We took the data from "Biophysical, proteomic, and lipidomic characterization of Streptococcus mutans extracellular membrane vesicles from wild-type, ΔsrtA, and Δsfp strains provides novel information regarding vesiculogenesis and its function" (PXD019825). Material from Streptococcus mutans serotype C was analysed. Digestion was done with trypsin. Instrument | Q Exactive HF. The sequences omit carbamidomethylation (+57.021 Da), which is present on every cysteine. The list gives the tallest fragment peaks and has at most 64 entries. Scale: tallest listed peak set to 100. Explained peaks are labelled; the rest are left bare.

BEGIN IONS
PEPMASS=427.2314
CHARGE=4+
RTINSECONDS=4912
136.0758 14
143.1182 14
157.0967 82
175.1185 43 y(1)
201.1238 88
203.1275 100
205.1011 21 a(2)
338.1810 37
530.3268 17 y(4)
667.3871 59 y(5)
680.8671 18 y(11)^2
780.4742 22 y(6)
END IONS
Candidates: {"TMLDLTNHIHELLR": "probable, 90%"}
Elemental formula: C74H124N22O22S | Backbone bonds with an ion: 5 of 13 | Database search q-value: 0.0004 | Protein: Phosphoenolpyruvate carboxylase (ppc, Q8DV10) | Protein's organism: Streptococcus mutans | Measured neutral mass: 1704.896 Da